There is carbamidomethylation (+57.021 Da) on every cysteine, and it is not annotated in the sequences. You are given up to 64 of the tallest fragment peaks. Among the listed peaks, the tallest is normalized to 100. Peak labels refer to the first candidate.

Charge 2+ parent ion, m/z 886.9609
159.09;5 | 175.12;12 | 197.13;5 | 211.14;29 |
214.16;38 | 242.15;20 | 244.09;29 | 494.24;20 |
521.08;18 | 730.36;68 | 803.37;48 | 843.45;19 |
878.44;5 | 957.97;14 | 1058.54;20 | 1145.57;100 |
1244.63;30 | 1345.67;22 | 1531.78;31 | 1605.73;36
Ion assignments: 175.12: y1, 730.36: y6, 843.45: y7, 1058.54: y9, 1145.57: y10, 1244.63: y11, 1345.67: y12, 1531.78: y13, 242.15: b2, 214.16: a2, 878.44: prec-NH3^2, 211.14: int LP, 159.09: immonium W
Proposed sequence: QIWTVSSQLPNWSAR [0.99]
Calculated mass: 1771.9006 Da | Error: +3.8 ppm | Cleavages seen: 8 of 14 | From protein: HTH tetR-type domain-containing protein (PP_1941, Q88LJ1) | Observed mass: 1771.907 Da | Order not fixed by the main ion series: Q1-I2, S7-Q8, P10-A14

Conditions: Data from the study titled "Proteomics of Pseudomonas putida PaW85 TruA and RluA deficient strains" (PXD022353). The biological material was derived from Pseudomonas putida KT2440. Sample conditions: strain: PaW85 (KT2440 isogenic); material: whole cells; genotype: truA deletion; medium: M9 glucose + casamino acids; time: mid-log phase. Cleavage enzyme: trypsin. MS/MS acquired on LTQ Orbitrap XL.